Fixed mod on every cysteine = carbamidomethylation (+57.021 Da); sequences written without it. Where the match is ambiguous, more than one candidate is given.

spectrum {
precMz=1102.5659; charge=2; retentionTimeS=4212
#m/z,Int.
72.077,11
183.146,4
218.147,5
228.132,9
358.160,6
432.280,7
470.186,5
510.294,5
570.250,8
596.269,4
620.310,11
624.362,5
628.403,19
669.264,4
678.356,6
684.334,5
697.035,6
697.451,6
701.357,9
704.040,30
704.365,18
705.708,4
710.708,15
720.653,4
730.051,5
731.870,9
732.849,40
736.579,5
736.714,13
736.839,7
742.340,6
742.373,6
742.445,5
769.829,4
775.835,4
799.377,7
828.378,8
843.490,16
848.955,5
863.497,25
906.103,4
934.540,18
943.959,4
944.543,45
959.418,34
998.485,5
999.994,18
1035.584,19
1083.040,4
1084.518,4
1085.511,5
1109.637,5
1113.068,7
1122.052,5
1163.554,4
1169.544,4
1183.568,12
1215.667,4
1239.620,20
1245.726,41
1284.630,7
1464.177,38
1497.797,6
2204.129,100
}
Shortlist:
#1 VQLDEENMPITAGNFITLAK | 0.90
Mods: none
Chemical formula: C97H158N24O32S
Precursor mass error: -1.0 ppm
Share of listed intensity explained: 35%
Bond coverage: 8 of 19
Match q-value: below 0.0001
Order not fixed by the main ion series: V1-Q2, L3-N7, P9-I10, G13-I16, T17-L18, A19-K20
Peak identities:
ion	m/z
y2	218.147
y4	432.280
y8	863.497
y9	934.540
y10	1035.584
y12	1245.726
b2	228.132
b7	828.378
b8	959.418
b10	1169.544
precursor	2204.129
int(LDE)	358.160

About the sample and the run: The sample comes from Cuniculiplasma divulgatum. The proteins underwent trypsin digestion.